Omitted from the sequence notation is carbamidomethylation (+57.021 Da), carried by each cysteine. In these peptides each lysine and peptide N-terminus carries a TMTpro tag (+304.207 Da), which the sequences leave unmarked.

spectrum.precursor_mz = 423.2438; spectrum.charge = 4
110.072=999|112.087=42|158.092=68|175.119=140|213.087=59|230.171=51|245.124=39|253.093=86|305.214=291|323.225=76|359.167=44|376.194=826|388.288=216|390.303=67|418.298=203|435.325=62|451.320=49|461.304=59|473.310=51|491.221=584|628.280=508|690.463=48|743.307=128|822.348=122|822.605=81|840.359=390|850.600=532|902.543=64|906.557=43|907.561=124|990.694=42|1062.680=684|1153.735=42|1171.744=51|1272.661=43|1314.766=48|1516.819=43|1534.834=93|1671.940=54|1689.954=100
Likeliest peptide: LKPDHDGGSR [99%]
Formula: C60[13C]14H122N18[15N]4O22 | Mass error: +0.3 ppm | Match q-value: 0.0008 | From protein: Titin (TTN, A0A9F5I8Y1) | Position in protein: 27860-27869 | Taxon: Python bivittatus
Annotation: 110.072 is Imm-H; 112.087 is Imm-R-NH3; 158.092 is y1-NH3+; 175.119 is y1+; 213.087 is internal PD; 245.124 is y2-NH3+; 253.093 is internal DH; 305.214 is cleaved tag; 359.167 is y4-NH3+; 376.194 is y4+; 390.303 is a1+; 418.298 is b1+; 491.221 is y5+; 628.280 is y6+; 743.307 is y7+; 822.348 is y8-H2O+; 822.605 is a2+; 840.359 is y8+; 850.600 is b2+; 1062.680 is b4+; 1272.661 is y9+; 1314.766 is b6+; 1689.954 is precursor+

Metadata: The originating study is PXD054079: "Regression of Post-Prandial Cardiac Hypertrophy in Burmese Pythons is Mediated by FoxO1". The material is from Python bivittatus. Conditions of this sample: material: heart ventricle tissue; mixed: pooled feeding timepoints (TMT multiplex). Digest: trypsin. The peptides were measured on Q Exactive HF-X. Processing: isotope clusters collapsed and converted to charge 1; other peaks left as measured.